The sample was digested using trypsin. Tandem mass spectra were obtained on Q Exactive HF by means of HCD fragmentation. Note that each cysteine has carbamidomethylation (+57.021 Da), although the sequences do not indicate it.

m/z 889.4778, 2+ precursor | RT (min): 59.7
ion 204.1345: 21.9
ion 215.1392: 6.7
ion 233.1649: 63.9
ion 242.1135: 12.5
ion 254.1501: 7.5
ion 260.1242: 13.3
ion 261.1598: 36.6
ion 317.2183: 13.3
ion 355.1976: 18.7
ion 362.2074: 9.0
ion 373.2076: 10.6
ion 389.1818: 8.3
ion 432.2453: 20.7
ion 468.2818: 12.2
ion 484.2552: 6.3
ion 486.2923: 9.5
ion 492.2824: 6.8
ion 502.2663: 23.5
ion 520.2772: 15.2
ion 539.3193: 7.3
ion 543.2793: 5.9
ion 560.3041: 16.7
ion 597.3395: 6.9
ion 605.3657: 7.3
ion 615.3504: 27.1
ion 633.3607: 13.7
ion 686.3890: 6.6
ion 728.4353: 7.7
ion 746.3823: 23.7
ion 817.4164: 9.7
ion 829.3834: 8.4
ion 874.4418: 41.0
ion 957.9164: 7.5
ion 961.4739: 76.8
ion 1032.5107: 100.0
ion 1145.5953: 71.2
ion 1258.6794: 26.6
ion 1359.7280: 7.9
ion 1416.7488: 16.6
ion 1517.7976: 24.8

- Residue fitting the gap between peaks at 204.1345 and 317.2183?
  Gap 113.0838: leucine or isoleucine (L/I), residue mass 113.0841.

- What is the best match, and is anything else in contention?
  FITGTLLASGAWQDLGK
Probability correct: 99%

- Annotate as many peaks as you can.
    204.1345 y2
  317.2183 y3
  432.2453 y4
  560.3041 y5
  746.3823 y6
  817.4164 y7
  874.4418 y8
  961.4739 y9
  1032.5107 y10
  1145.5953 y11
  1258.6794 y12
  1359.7280 y13
  1416.7488 y14
  1517.7976 y15
  261.1598 b2
  362.2074 b3
  520.2772 b5
  633.3607 b6
  543.2793 y5-NH3
  502.2663 b5-H2O
  615.3504 b6-H2O
  728.4353 b7-H2O
  233.1649 a2
  492.2824 a5
  605.3657 a6
  215.1392 int IT
  242.1135 int TGT-H2O
  260.1242 int TGT
  373.2076 int ITGT

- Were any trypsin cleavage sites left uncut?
  No, none.

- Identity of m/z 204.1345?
  m/z 204.1345 represents y2, namely the last 2 residues (GK), charge 1+.

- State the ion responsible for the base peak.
  You are looking at y10 at m/z 1032.5107, which corresponds to the last 10 residues (ASGAWQDLGK), charge 1+.

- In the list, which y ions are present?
  y2, y3, y4, y5, y6, y7, y8, y9, y10, y11, y12, y13, y14 and y15.